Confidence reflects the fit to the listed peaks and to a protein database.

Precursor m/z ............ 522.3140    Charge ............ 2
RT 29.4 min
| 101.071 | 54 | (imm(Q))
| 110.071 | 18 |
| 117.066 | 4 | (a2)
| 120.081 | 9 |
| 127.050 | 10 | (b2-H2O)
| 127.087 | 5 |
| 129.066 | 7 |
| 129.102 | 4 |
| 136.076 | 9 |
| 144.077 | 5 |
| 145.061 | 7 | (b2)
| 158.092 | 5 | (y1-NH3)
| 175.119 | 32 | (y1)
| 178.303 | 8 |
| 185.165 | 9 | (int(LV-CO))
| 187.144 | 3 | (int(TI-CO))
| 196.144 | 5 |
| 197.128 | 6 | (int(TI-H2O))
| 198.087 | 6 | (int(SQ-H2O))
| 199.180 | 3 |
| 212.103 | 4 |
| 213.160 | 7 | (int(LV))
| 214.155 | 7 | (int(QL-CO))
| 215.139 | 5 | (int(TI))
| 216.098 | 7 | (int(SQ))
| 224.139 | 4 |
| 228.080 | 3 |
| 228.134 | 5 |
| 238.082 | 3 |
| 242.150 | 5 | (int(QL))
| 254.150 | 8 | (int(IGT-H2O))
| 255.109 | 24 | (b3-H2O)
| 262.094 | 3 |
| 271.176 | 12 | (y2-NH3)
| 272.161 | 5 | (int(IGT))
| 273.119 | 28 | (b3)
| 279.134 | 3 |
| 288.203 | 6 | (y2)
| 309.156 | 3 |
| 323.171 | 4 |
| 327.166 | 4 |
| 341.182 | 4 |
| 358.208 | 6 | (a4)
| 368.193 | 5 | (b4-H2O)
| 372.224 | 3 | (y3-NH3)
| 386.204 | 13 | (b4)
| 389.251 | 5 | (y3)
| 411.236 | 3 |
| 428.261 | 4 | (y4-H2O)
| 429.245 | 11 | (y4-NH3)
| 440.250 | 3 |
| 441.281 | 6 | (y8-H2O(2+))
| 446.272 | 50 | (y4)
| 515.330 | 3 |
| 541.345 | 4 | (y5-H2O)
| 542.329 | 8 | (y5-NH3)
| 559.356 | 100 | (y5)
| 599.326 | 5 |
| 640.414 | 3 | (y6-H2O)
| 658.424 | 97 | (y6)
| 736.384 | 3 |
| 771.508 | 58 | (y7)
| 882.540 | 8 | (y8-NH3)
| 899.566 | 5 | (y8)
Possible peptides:
1) GSQLVIGTIR [99%]
Modifications: none
Formula: C45H82N14O14
Theoretical neutral mass: 1042.6135 Da
Precursor error: -0.0 ppm
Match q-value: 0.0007
Species: Scylla paramamosain
Observed mass: 1042.613 Da

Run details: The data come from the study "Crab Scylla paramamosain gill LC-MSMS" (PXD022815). organism=Scylla paramamosain. Cleaved with trypsin. The measurements used Orbitrap Fusion Lumos as the mass spectrometer and HCD for fragmentation.